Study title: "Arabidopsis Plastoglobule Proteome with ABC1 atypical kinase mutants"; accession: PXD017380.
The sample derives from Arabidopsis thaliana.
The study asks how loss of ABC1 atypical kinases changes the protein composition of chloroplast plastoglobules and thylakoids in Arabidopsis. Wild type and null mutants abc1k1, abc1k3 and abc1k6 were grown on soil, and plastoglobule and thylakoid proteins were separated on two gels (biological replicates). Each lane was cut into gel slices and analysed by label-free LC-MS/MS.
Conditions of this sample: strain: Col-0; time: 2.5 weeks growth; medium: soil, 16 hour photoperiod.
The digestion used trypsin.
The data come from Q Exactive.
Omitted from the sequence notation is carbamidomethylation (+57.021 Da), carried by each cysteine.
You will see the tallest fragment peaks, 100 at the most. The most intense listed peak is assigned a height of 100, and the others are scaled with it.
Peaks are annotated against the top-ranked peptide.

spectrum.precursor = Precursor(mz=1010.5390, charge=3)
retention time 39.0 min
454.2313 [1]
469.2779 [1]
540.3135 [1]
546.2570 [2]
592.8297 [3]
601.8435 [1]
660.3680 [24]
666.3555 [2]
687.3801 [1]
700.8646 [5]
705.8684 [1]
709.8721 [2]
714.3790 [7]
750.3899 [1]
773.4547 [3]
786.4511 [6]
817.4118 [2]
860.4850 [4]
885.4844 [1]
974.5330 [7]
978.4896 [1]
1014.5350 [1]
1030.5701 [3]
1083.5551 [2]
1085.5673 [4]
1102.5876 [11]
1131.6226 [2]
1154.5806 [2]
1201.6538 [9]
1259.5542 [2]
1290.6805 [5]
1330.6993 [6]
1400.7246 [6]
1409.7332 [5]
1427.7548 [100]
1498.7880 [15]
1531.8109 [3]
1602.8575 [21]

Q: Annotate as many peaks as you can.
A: 660.3680 y6, 773.4547 y7, 860.4850 y8, 974.5330 y9, 1102.5876 y10, 1201.6538 y11, 1330.6993 y12, 1427.7548 y13, 714.3790 y13²⁺, 1498.7880 y14, 687.3801 b7, 786.4511 b8, 1030.5701 b10, 1131.6226 b11, 666.3555 b13²⁺, 709.8721 b14²⁺, 1531.8109 b15, 1602.8575 b16, 1085.5673 b21²⁺, 1409.7332 y13-H2O, 705.8684 y13-NH3²⁺, 592.8297 b12-H2O²⁺, 1400.7246 b14-H2O, 700.8646 b14-H2O²⁺, 454.2313 int. PEVQ, 546.2570 int. PFTAE

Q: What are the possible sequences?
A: VFASGKPVPFTAESLAPEVQNSIPSSLTR (almost certain)

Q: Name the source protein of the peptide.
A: Glycine dehydrogenase (decarboxylating) 1, mitochondrial (GLDP1, Q94B78), residues 507 to 535; number of other genes with the same peptide: 2.

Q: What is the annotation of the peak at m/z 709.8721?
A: m/z 709.8721 is assigned as b14²⁺, that is, the first 14 residues (VFASGKPVPFTAES), charge 2+.

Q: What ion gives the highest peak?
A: It is y13 at m/z 1427.7548: the last 13 residues (PEVQNSIPSSLTR), charge 1+.